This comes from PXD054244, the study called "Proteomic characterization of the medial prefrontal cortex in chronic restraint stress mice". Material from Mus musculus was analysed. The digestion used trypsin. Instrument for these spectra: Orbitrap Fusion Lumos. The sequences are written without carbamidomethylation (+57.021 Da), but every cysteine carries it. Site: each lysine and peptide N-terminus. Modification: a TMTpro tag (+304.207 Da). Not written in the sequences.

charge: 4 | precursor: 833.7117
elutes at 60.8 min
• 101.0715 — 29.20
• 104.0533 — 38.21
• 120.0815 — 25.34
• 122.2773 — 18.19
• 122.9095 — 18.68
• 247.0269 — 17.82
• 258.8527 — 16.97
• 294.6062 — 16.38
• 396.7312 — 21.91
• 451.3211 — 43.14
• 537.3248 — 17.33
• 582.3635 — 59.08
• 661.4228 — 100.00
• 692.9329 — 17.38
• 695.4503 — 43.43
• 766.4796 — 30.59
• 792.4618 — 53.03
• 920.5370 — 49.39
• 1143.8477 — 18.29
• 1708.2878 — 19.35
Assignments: y1 (451.32); y2 (582.36); y3 (695.45); y4 (766.48); b4 (661.42); b5 (792.46); b6 (920.54); immonium Q (101.07); immonium M (104.05); immonium F (120.08)
Best hit: AITAMQQFGGLETTGILDEATLALMK
How sure: 0.90
PTMs: only the fixed ones
Precursor mass error: +3.4 ppm
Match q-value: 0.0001
Taxon: Mus musculus
Observed mass: 3330.818 Da
Order not fixed by the main ion series: A1-A4, Q7-L22